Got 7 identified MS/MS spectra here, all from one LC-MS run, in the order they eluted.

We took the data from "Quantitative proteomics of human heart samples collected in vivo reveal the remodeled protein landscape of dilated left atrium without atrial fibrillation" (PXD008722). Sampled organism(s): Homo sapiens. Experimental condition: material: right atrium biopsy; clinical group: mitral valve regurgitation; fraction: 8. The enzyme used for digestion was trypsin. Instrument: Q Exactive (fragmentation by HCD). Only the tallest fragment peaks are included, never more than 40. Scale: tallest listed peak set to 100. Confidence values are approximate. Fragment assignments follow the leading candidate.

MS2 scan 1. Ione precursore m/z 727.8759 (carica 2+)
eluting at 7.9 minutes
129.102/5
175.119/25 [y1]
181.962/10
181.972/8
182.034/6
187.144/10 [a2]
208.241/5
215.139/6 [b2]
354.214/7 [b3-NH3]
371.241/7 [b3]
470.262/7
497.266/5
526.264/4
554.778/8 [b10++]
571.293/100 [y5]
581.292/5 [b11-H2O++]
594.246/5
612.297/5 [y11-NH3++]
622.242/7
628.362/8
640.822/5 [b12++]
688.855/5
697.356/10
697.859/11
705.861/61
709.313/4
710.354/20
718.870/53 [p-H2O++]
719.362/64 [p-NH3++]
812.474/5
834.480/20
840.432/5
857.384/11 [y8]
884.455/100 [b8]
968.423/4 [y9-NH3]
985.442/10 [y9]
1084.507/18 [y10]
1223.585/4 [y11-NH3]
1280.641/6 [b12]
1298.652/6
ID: TLRVQGNDHSATR
Certainty: confident, 99%
Calculated monoisotopic mass: 1453.7386 Da | Share of listed intensity explained: 67% | Bonds covered: 7 of 12 | Protein's organism: Homo sapiens | Precursor neutral mass: 1453.737 Da

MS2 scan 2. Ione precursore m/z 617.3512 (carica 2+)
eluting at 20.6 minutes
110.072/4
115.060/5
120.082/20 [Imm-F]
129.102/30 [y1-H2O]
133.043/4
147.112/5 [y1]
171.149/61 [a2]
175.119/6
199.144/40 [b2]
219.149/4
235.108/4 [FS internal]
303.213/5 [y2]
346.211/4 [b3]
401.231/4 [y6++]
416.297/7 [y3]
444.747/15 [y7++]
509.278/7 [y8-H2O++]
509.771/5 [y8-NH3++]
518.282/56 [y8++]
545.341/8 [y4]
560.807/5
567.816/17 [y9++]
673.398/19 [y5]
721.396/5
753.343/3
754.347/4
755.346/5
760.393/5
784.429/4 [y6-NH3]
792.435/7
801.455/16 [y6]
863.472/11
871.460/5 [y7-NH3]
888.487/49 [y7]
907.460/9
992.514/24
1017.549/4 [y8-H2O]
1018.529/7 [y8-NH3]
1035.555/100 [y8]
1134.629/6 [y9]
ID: VVFSQQELRK
Certainty: confident, 99%
Calculated monoisotopic mass: 1232.6877 Da | Share of listed intensity explained: 83% | Bonds covered: 9 of 9 | Protein's organism: Homo sapiens | Precursor neutral mass: 1232.688 Da

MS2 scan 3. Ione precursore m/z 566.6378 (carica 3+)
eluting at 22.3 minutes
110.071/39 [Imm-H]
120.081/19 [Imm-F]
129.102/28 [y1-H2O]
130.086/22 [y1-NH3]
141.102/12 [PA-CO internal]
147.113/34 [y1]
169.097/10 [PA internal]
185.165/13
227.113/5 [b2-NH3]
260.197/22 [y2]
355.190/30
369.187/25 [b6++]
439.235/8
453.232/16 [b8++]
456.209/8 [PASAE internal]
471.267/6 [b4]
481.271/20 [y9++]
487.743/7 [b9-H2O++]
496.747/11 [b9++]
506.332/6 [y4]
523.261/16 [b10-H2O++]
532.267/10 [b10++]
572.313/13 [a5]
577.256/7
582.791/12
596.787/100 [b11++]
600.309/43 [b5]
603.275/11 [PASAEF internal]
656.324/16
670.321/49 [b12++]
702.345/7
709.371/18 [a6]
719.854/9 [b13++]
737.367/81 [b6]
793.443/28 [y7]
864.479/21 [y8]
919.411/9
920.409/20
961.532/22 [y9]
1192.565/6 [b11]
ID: SRVQEHPASAEFVLK
Certainty: confident, 99%
Calculated monoisotopic mass: 1696.8897 Da | Share of listed intensity explained: 86% | Bonds covered: 11 of 14 | Protein's organism: Homo sapiens | Precursor neutral mass: 1696.892 Da

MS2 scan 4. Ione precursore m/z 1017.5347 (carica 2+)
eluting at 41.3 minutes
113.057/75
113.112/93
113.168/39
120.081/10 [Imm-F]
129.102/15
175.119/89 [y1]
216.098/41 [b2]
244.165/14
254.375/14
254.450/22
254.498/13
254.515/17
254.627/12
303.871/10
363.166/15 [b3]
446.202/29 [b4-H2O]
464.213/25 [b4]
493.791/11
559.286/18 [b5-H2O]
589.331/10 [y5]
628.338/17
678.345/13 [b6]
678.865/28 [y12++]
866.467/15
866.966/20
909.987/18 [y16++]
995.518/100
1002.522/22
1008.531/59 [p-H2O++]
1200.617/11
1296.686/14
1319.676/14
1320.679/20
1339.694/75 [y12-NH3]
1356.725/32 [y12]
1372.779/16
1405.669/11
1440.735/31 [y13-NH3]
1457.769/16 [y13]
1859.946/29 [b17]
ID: SQFTITPGSEQIRATIER
Certainty: fairly confident, 90%
Calculated monoisotopic mass: 2033.0542 Da | Share of listed intensity explained: 48% | Bonds covered: 7 of 17 | Protein's organism: Homo sapiens | Precursor neutral mass: 2033.055 Da

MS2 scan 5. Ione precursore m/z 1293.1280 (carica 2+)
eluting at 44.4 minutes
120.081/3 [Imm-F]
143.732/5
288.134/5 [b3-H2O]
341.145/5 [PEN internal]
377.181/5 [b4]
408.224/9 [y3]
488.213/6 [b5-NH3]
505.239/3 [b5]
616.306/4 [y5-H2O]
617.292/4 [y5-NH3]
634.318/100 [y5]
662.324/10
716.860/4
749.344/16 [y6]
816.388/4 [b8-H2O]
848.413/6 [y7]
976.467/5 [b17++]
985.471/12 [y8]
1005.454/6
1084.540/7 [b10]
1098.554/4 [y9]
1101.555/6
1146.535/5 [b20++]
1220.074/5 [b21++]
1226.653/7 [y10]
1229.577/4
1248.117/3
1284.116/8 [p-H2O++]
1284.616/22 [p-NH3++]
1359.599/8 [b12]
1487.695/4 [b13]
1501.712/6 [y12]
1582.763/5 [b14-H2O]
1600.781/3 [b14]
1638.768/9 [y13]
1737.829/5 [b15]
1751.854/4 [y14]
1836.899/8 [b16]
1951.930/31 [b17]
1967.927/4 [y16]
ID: GTFAQLSELHC[+57.0215]DKLHVDPENFK
Certainty: confident, 99%
Calculated monoisotopic mass: 2584.2380 Da | Share of listed intensity explained: 90% | Bonds covered: 15 of 21 | Precursor neutral mass: 2584.241 Da

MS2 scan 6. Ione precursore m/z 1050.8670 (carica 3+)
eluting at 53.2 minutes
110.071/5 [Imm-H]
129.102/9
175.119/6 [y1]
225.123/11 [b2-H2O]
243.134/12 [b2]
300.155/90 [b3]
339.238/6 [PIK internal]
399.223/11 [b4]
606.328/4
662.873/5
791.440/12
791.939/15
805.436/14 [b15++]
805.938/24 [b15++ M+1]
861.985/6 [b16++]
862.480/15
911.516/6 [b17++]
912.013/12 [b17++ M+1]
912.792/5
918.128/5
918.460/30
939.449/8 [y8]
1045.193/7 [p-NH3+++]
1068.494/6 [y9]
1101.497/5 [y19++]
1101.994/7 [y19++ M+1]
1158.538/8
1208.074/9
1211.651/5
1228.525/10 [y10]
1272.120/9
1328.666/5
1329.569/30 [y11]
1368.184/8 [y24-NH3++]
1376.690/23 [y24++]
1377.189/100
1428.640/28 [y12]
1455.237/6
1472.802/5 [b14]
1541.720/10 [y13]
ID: [+42.0106]-SIGVPIKVLHEAEGHIVTC[+57.0215]ETNTGEVYR
Certainty: fairly confident, 90%
Calculated monoisotopic mass: 3149.5815 Da | Share of listed intensity explained: 59% | Bonds covered: 12 of 27 | Protein's organism: Homo sapiens | Precursor neutral mass: 3149.579 Da

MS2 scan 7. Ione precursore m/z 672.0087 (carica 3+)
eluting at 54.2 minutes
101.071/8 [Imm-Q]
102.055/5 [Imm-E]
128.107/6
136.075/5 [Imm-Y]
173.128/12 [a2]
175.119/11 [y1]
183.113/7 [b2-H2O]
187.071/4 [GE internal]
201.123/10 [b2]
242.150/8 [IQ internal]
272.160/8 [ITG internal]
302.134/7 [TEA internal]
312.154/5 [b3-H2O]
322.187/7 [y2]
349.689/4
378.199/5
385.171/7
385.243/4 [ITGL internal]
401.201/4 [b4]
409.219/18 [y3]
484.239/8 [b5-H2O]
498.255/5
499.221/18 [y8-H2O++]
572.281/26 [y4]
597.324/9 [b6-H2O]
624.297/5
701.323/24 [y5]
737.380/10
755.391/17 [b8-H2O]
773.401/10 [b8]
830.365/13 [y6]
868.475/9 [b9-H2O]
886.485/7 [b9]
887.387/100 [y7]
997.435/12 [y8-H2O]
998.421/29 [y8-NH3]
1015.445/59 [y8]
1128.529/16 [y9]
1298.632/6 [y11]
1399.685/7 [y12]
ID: VTEATITGLIQGEEYSFR
Certainty: confident, 99%
Calculated monoisotopic mass: 2013.0055 Da | Share of listed intensity explained: 92% | Bonds covered: 14 of 17 | Protein's organism: Homo sapiens | Precursor neutral mass: 2013.004 Da